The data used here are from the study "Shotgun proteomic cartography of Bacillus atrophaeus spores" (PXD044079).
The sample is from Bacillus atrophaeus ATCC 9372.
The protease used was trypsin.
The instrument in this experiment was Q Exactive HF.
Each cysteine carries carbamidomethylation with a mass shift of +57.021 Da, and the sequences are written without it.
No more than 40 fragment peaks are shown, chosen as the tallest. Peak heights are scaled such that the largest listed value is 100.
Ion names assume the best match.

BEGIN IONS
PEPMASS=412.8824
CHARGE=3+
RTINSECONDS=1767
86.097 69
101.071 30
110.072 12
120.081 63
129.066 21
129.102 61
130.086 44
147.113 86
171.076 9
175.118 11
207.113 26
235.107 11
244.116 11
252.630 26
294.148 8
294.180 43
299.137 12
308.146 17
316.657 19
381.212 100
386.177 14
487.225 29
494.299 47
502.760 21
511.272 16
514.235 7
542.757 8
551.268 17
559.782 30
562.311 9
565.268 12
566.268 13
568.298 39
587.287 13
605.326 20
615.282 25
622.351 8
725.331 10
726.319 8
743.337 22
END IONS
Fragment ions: y1 +K = 147.11 | y2 +F = 294.18 | y3 +S = 381.21 | y4 +I = 494.30 | y5 +Q = 622.35 | y8++ +RDQ = 511.27 | y9++ +N = 568.30 | b4 = 487.23 | b4++ = 244.12 | b5 +Q = 615.28 | b5++ = 308.15 | b6 +Q = 743.34 | y1-H2O = 129.10 | y1-NH3 = 130.09 | y5-NH3 = 605.33 | y8-NH3++ = 502.76 | y9-NH3++ = 559.78 | b4-H2O++ = 235.11 | b5-H2O++ = 299.14 | b6-H2O = 725.33 | b6-NH3 = 726.32 | a5 = 587.29 | int NRD = 386.18 | int NRDQ = 514.24 | imm. L/I = 86.10 | imm. Q = 101.07 | imm. F = 120.08
Peptide: TNRDQQISFK (secure, 99%)
Formula: C52H85N17O18; Precursor mass error: -0.4 ppm; Intensity explained: 82%; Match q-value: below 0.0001; Source protein: Inner spore coat protein (BATR1942_18400, A0ABM5M311); Location: 116-125; Taxon: Bacillus atrophaeus; Order taken from the database: R3-D4